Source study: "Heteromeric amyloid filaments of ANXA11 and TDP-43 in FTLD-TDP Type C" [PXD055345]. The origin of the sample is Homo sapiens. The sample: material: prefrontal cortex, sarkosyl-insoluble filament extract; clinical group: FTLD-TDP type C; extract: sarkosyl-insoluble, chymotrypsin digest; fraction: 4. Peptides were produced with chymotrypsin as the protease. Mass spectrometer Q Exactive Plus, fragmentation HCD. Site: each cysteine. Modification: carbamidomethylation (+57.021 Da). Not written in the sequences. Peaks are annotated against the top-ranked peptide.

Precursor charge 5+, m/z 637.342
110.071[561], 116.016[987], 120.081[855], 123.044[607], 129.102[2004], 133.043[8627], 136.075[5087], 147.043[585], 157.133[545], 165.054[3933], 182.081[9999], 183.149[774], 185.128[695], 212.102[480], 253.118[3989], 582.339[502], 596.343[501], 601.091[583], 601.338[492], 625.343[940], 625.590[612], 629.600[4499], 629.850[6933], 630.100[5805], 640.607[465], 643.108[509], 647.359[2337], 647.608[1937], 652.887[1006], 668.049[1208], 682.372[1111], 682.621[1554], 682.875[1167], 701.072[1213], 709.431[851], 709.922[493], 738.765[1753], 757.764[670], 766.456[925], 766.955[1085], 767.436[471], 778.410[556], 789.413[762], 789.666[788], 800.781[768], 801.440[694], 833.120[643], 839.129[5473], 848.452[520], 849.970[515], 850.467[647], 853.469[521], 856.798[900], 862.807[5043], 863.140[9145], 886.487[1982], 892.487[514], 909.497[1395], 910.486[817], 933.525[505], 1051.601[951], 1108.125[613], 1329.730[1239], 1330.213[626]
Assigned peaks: 182.081: y1 +Y, 253.118: y2 +A, 185.128: b2 +LA, 596.343: b11^2, 652.887: b12^2 +I, 709.431: b13^2 +L, 766.456: b14^2 +N, 668.049: b18^3, 701.072: b19^3 +V, 738.765: b20^3 +I, 800.781: b22^3 +GE, 839.129: b23^3 +D, 862.807: b24^3 +A, 886.487: b25^3 +A, 157.133: a2, 110.071: H immonium, 133.043: C(cam) immonium, 136.075: Y immonium, 766.955: b14^2 isotope, 863.140: b24^3 isotope
Peptide call: LAKNSKPIHTTILNPHVHVIGEDAACIAY, 99%
Modifications: only the fixed ones
Explained intensity: 53%
Bonds covered: 14 of 28
Precursor neutral mass: 3181.674 Da
Order taken from the database: L1-A2, K3-T11, P15-H18, G21-E22, C26-I27